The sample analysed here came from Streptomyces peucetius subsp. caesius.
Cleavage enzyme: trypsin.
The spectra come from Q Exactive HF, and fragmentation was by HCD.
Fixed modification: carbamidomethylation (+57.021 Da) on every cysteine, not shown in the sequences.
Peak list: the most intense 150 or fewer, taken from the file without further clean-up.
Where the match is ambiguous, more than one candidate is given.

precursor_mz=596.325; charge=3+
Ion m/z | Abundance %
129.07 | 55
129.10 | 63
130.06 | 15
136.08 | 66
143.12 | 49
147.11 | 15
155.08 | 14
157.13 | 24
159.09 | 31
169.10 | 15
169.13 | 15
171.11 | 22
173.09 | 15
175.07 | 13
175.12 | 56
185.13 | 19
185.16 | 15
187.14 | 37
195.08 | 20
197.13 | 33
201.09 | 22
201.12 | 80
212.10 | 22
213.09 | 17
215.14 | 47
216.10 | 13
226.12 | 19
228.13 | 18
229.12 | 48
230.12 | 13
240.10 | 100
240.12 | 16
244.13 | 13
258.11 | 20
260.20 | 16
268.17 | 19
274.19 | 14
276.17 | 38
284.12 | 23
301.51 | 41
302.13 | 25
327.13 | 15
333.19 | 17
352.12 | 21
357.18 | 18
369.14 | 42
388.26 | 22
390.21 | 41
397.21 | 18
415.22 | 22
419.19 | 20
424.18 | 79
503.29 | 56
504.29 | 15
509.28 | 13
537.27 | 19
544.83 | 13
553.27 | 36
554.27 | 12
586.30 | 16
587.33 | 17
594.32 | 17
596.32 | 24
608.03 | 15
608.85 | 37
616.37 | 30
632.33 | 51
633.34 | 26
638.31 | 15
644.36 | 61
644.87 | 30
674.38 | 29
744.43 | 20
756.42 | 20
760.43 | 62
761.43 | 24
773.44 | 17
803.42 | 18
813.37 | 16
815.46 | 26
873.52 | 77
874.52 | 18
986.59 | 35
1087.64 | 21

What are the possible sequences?
EQEIAETIIKELGGTR, 99%

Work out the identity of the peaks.
175.12 y1; 216.10 int(GGT); 228.13 int(LGG); 230.12 a2; 240.10 b2-H2O; 258.11 b2; 276.17 y2; 284.12 int(AET-H2O); 302.13 int(AET); 333.19 y3; 357.18 int(ELGG); 369.14 b3-H2O; 390.21 y4; 415.22 int(IAET); 503.29 y5; 504.29 y5 iso1; 553.27 b5-H2O; 554.27 b5-H2O iso1; 608.85 y11++; 632.33 y6; 633.34 y6 iso1; 644.36 y12++; 644.87 y12++ iso1; 756.42 y14-H2O++; 760.43 y7; 873.52 y8; 874.52 y8 iso1; 986.59 y9; 1087.64 y10

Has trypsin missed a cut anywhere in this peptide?
Missed after K10; count 1.

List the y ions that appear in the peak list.
y1, y2, y3, y4, y5, y6, y7, y8, y9, y10, y11 and y12.

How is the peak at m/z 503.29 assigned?
The m/z 503.29 peak is y5, meaning the last 5 residues (LGGTR), charge 1+.

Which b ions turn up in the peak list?
b2.